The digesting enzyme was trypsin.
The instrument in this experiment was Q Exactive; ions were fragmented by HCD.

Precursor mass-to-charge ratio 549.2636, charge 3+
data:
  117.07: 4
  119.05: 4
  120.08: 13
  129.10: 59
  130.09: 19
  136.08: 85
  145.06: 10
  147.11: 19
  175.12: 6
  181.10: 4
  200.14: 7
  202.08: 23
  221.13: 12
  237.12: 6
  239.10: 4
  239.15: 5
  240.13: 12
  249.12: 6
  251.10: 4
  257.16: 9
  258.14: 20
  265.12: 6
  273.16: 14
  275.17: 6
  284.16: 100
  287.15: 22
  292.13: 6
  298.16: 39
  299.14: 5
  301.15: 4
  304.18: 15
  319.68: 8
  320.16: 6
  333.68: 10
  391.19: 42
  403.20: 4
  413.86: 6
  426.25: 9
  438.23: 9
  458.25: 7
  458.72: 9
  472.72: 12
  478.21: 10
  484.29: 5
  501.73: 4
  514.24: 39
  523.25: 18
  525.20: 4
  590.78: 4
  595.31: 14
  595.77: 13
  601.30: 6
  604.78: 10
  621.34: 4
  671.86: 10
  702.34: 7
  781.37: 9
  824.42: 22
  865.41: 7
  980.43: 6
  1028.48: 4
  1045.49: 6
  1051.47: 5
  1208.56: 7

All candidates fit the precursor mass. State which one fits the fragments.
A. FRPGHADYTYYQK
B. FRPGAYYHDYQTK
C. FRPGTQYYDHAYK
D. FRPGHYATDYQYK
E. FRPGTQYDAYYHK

Pick A, FRPGHADYTYYQK. The matched b and y ions number 21 for A, 3 for B, 3 for C, 13 for D and 3 for E.

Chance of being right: 0.99
Fragment matches: 147.11 [y1] | 275.17 [y2] | 438.23 [y3] | 601.30 [y4] | 301.15 [y4++] | 702.34 [y5] | 865.41 [y6] | 980.43 [y7] | 1051.47 [y8] | 304.18 [b2] | 458.25 [b4] | 595.31 [b5] | 298.16 [b5++] | 333.68 [b6++] | 781.37 [b7] | 391.19 [b7++] | 472.72 [b8++] | 1045.49 [b9] | 523.25 [b9++] | 1208.56 [b10] | 604.78 [b10++] | 129.10 [y1-H2O] | 130.09 [y1-NH3] | 257.16 [y2-H2O] | 258.14 [y2-NH3] | 287.15 [b2-NH3] | 514.24 [b9-H2O++] | 595.77 [b10-H2O++] | 237.12 [int. YT-CO] | 265.12 [int. YT] | 292.13 [int. YQ] | 478.21 [int. PGHAD] | 120.08 [imm F] | 136.08 [imm Y]